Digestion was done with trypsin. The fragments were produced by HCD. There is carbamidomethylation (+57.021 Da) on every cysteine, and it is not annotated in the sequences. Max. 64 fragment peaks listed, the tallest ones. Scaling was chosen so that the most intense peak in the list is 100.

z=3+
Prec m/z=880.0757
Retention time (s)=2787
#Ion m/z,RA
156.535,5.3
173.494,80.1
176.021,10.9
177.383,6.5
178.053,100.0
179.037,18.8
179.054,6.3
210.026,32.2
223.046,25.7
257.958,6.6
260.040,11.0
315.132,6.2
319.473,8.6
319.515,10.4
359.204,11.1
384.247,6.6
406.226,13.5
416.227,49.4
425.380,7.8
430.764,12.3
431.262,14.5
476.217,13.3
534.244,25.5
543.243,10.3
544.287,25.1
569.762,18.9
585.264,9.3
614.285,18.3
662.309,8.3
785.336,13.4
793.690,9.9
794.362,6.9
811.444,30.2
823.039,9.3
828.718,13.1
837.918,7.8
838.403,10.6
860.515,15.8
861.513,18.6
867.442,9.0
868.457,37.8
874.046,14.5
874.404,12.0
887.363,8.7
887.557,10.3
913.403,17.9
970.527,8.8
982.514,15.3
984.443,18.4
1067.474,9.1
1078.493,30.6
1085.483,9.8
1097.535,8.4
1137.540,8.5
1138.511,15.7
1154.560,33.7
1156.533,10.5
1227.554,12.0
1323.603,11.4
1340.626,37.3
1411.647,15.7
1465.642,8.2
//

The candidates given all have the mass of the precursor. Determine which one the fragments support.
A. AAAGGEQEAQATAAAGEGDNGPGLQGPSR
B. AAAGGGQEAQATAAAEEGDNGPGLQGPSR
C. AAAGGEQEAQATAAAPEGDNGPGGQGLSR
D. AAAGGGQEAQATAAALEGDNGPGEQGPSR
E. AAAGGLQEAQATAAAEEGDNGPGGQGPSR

Selected: A, AAAGGEQEAQATAAAGEGDNGPGLQGPSR. Count the b and y ions that match: 18 for A, 9 for B, 9 for C, 3 for D and 5 for E.

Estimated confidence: 99%
Assignments: 315.132 = GEQ internal | 359.204 = y3 | 406.226 = y8²⁺ | 416.227 = y4 | 544.287 = y5 | 585.264 = b7 | 662.309 = y14-NH3²⁺ | 785.336 = b9 | 811.444 = y8 | 868.457 = y9 | 874.404 = prec-NH3³⁺ | 913.403 = b10 | 982.514 = y10 | 984.443 = b11 | 1067.474 = b12-H2O | 1085.483 = b12 | 1097.535 = y11 | 1137.540 = y12-NH3 | 1138.511 = b13-H2O | 1154.560 = y12 | 1156.533 = b13 | 1227.554 = b14 | 1323.603 = y14-NH3 | 1340.626 = y14 | 1411.647 = y15